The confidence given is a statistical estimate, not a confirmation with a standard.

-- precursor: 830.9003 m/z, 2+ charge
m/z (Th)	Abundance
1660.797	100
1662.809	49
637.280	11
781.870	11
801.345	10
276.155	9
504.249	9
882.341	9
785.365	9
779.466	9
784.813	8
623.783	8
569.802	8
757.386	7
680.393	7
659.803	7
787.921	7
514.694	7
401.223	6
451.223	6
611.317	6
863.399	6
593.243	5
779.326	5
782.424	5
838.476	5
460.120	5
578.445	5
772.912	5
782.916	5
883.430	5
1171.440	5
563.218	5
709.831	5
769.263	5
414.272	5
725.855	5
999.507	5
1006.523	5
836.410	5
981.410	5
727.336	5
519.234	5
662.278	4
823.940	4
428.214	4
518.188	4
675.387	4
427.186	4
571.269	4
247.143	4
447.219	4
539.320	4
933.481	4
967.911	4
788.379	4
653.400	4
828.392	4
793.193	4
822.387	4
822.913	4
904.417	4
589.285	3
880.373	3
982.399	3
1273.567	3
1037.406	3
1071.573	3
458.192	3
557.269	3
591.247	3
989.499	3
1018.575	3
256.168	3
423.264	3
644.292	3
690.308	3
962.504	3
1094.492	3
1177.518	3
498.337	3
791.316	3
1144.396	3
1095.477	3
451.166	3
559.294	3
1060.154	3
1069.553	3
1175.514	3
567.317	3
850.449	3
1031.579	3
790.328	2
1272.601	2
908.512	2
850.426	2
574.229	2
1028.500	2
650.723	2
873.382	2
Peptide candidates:
#1 DM(+15.99)NTLAEILSSEHGK [90%]
Modified residues: oxidation on M2; Backbone bonds with an ion: 6 of 14; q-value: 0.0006; From protein: methylmalonate-semialdehyde dehydrogenase (CoA acylating) (CCNA_02357, A0A0H3CA89); Neutral mass: 1659.786 Da
Peak labels: [(757.39, "y7"), (999.51, "y9"), (662.28, "b6"), (822.39, "p-NH3^2"), (904.42, "b8"), (557.27, "y5"), (591.25, "b5"), (644.29, "y6"), (791.32, "b7"), (574.23, "b5-NH3")]

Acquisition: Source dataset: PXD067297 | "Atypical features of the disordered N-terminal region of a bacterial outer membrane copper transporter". The sample under study is from Caulobacter vibrioides NA1000. Recorded for this sample: strain: NA1000; medium: PYE. Protein digestion was performed with trypsin. MS/MS acquired on timsTOF Pro.